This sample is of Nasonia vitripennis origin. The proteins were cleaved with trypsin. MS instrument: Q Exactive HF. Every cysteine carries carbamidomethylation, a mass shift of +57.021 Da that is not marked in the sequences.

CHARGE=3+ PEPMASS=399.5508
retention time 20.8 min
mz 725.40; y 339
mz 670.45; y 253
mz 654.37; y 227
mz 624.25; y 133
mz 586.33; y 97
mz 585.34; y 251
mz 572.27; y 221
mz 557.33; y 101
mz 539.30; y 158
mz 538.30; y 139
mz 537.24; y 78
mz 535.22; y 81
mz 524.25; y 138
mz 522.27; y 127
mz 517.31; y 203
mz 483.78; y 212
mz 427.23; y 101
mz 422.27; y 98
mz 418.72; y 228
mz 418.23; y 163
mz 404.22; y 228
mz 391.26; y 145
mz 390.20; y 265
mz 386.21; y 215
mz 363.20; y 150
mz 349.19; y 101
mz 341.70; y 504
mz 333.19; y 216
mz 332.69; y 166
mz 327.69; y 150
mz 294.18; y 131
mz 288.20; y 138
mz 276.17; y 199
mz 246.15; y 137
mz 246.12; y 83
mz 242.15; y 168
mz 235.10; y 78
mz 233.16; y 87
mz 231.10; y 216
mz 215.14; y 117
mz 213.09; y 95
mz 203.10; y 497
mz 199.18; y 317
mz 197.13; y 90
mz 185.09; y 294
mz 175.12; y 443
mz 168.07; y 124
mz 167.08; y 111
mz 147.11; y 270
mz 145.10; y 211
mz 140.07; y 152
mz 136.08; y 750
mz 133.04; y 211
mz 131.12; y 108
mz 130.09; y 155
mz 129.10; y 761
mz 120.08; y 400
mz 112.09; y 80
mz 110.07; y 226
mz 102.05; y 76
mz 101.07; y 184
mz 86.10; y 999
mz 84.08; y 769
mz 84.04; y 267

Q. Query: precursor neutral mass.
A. Neutral mass = 3 × (m/z − 1.00728) = 1195.631 Da.

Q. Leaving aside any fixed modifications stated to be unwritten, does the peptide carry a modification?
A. Negative.

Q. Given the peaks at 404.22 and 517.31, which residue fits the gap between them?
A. The match is leucine or isoleucine (L/I): gap 113.09, residue mass 113.08.

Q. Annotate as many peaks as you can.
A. [(84.04, "imm(E-18)"), (86.10, "imm(L/I)"), (101.07, "imm(Q)"), (102.05, "imm(E)"), (110.07, "imm(H)"), (112.09, "imm(R-17)"), (175.12, "y1"), (203.10, "a2"), (213.09, "b2-18"), (231.10, "b2"), (327.69, "y5(2+)"), (363.20, "y6(2+)"), (386.21, "y3-18"), (404.22, "y3"), (418.23, "y7-18(2+)"), (418.72, "y7-17(2+)"), (483.78, "y8(2+)"), (517.31, "y4"), (539.30, "y9-18(2+)"), (654.37, "y5"), (725.40, "y6")]

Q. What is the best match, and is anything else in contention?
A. TEIQAHITQR
Chance of being right: 0.99
Competing matches: nothing close

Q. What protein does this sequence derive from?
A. RING-type domain-containing protein (A0A7M7HCY7), residues 263 to 272.

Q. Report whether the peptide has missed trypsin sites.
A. No missed sites.

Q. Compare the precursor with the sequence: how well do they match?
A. The computed m/z is 399.5509; the error is therefore -0.3 ppm.